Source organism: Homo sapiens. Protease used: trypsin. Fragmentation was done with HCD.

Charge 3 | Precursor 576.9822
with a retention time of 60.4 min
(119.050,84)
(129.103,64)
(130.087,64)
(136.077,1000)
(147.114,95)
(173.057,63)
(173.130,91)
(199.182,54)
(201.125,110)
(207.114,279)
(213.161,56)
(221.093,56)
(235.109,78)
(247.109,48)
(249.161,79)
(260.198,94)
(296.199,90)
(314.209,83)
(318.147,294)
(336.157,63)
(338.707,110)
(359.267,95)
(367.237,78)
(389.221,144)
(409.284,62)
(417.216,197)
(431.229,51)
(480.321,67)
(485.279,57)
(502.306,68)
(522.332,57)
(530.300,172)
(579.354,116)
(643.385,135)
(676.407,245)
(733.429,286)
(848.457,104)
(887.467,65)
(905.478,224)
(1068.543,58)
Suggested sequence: AYTVLLYGN[+0.9840]GPGYVLK, probability 99%
Matched intensity: 84%
Bond coverage: 12 of 15
Stretches of unproven order: A1-Y2, V4-L6
Annotation: 129.103 is y1-H2O | 130.087 is y1-NH3 | 136.077 is Y immonium | 147.114 is y1 | 173.057 is int GN[+0.9840] | 173.130 is int TV-CO | 201.125 is int TV | 207.114 is a2 | 213.161 is int VL | 221.093 is int YG | 235.109 is b2 | 260.198 is y2 | 296.199 is int TVL-H2O | 314.209 is int TVL | 318.147 is b3-H2O | 336.157 is b3 | 338.707 is y6(2+) | 359.267 is y3 | 417.216 is b4-H2O | 522.332 is y4 | 530.300 is b5-H2O | 579.354 is y5 | 643.385 is b6-H2O | 676.407 is y6 | 733.429 is y7 | 848.457 is y8 | 905.478 is y9 | 1068.543 is y10